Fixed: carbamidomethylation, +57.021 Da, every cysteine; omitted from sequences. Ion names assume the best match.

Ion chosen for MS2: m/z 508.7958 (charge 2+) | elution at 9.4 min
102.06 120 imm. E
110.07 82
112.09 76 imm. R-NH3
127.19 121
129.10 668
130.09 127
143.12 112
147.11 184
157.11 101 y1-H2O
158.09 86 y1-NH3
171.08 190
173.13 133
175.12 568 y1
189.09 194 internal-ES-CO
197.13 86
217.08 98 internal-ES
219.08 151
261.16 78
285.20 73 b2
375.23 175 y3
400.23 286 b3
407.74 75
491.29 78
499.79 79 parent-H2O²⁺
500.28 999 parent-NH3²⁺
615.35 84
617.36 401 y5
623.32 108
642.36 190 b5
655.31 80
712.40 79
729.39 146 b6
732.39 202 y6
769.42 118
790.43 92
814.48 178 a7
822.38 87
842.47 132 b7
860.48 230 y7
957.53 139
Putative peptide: RKDIESIR
Chance of being right: 99%
Also possible: -
Monoisotopic mass: 1015.5774 Da; Mass error: -0.4 ppm; Matched intensity: 60%; Backbone bonds with an ion: 6 of 7; Source protein: Aspartate--tRNA ligase, mitochondrial (DARS2, Q6PI48); Protein positions: 381-388; Residues whose order the peaks leave open: I4-E5

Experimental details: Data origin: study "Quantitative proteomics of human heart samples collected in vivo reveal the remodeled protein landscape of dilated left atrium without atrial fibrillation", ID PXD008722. Sample species: Homo sapiens. Sample conditions: material: right atrium biopsy; clinical group: mitral valve regurgitation; fraction: 2. The protease used was trypsin. Acquired on Q Exactive with HCD.